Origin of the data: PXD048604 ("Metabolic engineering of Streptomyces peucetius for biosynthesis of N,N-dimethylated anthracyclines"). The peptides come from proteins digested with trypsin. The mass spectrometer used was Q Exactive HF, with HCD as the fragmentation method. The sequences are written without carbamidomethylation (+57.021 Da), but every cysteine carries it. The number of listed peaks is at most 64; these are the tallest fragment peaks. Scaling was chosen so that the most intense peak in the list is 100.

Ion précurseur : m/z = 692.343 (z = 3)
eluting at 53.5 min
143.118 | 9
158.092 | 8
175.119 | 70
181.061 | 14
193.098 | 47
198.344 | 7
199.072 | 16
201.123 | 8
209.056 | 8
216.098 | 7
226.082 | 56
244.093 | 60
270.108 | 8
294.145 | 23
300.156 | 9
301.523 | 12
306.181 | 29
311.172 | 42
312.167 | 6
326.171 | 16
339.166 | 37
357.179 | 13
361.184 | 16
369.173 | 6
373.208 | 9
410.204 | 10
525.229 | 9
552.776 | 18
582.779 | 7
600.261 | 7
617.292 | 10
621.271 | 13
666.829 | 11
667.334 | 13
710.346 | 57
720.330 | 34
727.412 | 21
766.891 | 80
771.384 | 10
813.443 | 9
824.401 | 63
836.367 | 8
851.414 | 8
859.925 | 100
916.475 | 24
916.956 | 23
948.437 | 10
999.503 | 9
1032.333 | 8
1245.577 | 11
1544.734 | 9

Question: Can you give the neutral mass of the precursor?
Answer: From (m/z − 1.00728) × 3 we get 2074.007 Da.

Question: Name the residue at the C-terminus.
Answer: R, that is, arginine.

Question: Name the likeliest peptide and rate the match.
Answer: ENIADLSVERLDVMEADR - 99%

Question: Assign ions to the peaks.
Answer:
y1: 175.119
y3: 361.184
y5: 621.271
y6: 720.330
y8: 948.437
y9^2: 552.776
y10^2: 617.292
y11^2: 666.829
y12^2: 710.346
y13^2: 766.891
y14^2: 824.401
y15^2: 859.925
y16^2: 916.475
b2: 244.093
b3: 357.179
y1-NH3: 158.092
y15-NH3^2: 851.414
b2-H2O: 226.082
b3-H2O: 339.166
b4-H2O: 410.204
b5-H2O: 525.229
a2: 216.098
internal LS: 201.123
internal IAD: 300.156
y11^2 isotope: 667.334

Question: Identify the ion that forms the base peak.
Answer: The identity of the m/z 859.925 peak is y15^2: the last 15 residues (ADLSVERLDVMEADR), charge 2+.